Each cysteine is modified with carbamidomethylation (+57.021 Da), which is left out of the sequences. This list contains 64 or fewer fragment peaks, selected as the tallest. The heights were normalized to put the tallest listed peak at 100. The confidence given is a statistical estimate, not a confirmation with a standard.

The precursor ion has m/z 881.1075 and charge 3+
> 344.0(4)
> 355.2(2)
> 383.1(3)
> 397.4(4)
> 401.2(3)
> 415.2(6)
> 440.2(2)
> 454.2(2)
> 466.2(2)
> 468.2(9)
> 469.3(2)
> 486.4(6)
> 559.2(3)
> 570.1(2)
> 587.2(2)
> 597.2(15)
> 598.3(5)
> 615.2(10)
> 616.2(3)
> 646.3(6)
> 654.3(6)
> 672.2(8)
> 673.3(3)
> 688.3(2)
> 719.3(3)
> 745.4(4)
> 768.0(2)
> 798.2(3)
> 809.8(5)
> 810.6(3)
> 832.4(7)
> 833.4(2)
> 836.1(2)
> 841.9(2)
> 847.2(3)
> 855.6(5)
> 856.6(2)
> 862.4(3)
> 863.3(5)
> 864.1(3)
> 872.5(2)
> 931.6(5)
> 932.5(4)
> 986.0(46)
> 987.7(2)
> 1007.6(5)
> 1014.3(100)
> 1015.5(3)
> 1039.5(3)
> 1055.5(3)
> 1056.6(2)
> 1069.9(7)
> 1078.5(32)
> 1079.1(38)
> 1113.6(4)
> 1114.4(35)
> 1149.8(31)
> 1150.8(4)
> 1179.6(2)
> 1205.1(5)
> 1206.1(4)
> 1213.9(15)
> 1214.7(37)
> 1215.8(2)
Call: TIEAAEGPYGEEGMIVQQFHPLPK (probable)
Monoisotopic mass: 2640.2894 Da
Mass error: +4.3 ppm
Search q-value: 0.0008
Protein: Putative acid--amine ligase YgiC (ygiC, P0ADT7)
Protein's organism: Escherichia coli
Neutral mass: 2640.301 Da
Residues the ladder does not order: T1-I2, P8-Y9, G10-H20, P21-K24
Peaks accounted for:
m/z 454.2: y4
m/z 855.6: y15^2
m/z 986.0: y17^2
m/z 1014.3: y18^2
m/z 1078.5: y19^2
m/z 1114.4: y20^2
m/z 1149.8: y21^2
m/z 1213.9: y22^2
m/z 344.0: b3
m/z 415.2: b4
m/z 486.4: b5
m/z 615.2: b6
m/z 672.2: b7
m/z 468.2: b5-H2O
m/z 597.2: b6-H2O
m/z 469.3: b5-H2O isotope
m/z 598.3: b6-H2O isotope
m/z 616.2: b6 isotope
m/z 673.3: b7 isotope

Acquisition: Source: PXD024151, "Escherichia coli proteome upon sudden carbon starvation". Organism(s): Escherichia coli. Experimental condition: material: cells. Digestion was done with trypsin. Precursors were fragmented using CID; instrument: LTQ Orbitrap Elite. Fragment m/z values are accurate only to about 0.5.